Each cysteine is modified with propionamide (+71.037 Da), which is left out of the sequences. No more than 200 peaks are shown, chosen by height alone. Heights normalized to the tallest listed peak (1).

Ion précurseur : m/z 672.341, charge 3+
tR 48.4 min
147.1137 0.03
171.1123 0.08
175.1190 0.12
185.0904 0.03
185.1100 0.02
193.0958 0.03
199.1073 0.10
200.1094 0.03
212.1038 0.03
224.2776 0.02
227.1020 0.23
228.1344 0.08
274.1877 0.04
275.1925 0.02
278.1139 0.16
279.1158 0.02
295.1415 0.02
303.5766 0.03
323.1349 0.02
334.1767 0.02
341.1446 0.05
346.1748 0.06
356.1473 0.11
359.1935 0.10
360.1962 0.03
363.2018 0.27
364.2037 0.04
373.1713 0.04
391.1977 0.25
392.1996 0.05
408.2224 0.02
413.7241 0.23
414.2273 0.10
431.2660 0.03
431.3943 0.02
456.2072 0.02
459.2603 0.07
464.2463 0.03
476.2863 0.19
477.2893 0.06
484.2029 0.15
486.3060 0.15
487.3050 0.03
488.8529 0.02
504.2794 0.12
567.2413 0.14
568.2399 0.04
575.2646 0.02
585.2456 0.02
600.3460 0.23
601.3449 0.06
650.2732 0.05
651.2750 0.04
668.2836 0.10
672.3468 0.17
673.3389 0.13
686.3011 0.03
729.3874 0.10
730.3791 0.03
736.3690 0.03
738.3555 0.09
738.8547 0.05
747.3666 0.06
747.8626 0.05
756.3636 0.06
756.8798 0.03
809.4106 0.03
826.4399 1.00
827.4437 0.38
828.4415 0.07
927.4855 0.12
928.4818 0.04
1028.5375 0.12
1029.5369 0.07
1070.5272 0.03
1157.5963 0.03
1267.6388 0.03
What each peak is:
- y1 +R, 175.1190
- y4 +PTI, 486.3060
- y5 +N, 600.3460
- y6 +E, 729.3874
- y7 +P, 826.4399
- y7^2, 413.7241
- y8 +T, 927.4855
- y8^2, 464.2463
- y9 +T, 1028.5375
- y13^2, 756.3636
- b2 +LG, 171.1123
- b3 +G, 228.1344
- b4 +Y, 391.1977
- b5 +L, 504.2794
- b7 +PE, 730.3791
- y7-17, 809.4106
- y11-18, 1267.6388
- y13-18^2, 747.3666
- a4, 363.2018
- a5, 476.2863
- internal-TP, 199.1073
- internal-NP, 212.1038
- internal-PE, 227.1020
- internal-GGY, 278.1139
- internal-PEN-18, 323.1349
- internal-GYL, 334.1767
- internal-PEN, 341.1446
- internal-PEE, 356.1473
- internal-PEEQ, 484.2029
- internal-PEEQTT, 686.3011
- internal-TP+i, 200.1094
- internal-GGY+i, 279.1158
- a4+i, 364.2037
- b4+i, 392.1996
- y7^2+i, 414.2273
- a5+i, 477.2893
- y4+i, 487.3050
- y5+i, 601.3449
- y13-18^2+i, 747.8626
- y7+i, 827.4437
- y7+2i, 828.4415
- y8+i, 928.4818
- y9+i, 1029.5369
Candidate peptides:
- LGGYLPEEQTTPENPTIR: 0.99
Calculated monoisotopic mass: 2014.0007 Da | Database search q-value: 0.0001 | Protein match: DnaJ heat shock protein family (Hsp40) member C13 (DNAJC13, A0AAA9SZH0) | Residues: 1648-1665 | Neutral mass: 2014.001 Da | Residues whose order the peaks leave open: L1-G2, P6-E7, E8-Q9, P15-I17

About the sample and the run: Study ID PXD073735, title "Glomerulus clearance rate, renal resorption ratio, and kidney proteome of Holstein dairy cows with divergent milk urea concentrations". This sample is of Bos taurus origin. The sample: strain: German Holstein; material: kidney cortex and medulla; medium: total mixed ration, 15% crude protein. Peptides were produced with trypsin as the protease. Acquisition instrument: Q Exactive HF.